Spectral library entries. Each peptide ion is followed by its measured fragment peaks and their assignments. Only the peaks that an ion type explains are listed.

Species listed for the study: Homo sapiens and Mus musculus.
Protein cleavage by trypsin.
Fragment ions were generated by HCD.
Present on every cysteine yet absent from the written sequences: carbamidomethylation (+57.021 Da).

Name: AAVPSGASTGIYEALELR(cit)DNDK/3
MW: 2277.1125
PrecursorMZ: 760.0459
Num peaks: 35
101.071 20 internal-GA-CO
102.055 36 imm E
115.087 23 a2
129.066 11 internal-GA
129.102 28 y1-H2O
130.086 17 y1-NH3
136.076 100 imm Y
143.082 48 b2
147.113 30 y1
157.134 19 internal-AL-CO
185.092 13 internal-PS
185.128 14 internal-AL
197.129 46 internal-VP
201.087 11 internal-EA
215.139 14 internal-LE-CO
216.098 12 internal-SGA
242.113 15 internal-PSG
242.150 40 b3
243.134 14 internal-LE
262.140 15 y2
293.113 28 internal-YE
313.150 30 internal-PSGA
364.149 11 internal-YEA
376.182 21 y3
491.210 67 y4
631.266 16 y5-NH3
648.295 19 y5
744.352 19 y6-NH3
873.393 22 y7-NH3
890.421 27 y7
912.480 10 b11
986.477 14 y8-NH3
1003.506 13 y8
1019.002 10 y19 2+
1074.547 12 y9
P(correct): 90%

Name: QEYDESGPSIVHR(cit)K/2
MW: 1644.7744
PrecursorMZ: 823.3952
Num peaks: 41
101.071 14 a1
110.072 29 imm H
129.102 13 y1-H2O
130.086 16 y1-NH3
136.076 100 imm Y
147.113 40 y1
230.113 52 a2
237.134 12 internal-VH
240.098 43 b2-H2O
241.081 25 b2-NH3
245.076 35 internal-DE
258.108 61 b2
279.097 57 internal-YD
287.171 14 y2-NH3
295.151 10 internal-HR(cit)
304.198 27 y2
403.160 13 b3-H2O
404.144 23 b3-NH3
408.140 20 internal-EYD
421.171 17 b3
424.229 28 y3-NH3
441.256 51 y3
518.188 30 b4-H2O
519.174 37 b4-NH3
523.297 16 y4-NH3
540.325 25 y4
647.228 11 b5-H2O
648.218 10 b5-NH3
814.388 13 precursor-H2O 2+
814.886 19 precursor-NH3 2+
820.467 11 y7-NH3
837.493 21 y7
877.489 14 y8-NH3
894.516 31 y8
964.521 18 y9-NH3
981.547 31 y9
1110.591 11 y10
1187.521 15 b11-H2O
1208.591 10 y11-NH3
1225.611 12 y11
1371.655 10 y12-NH3
P(correct): 90%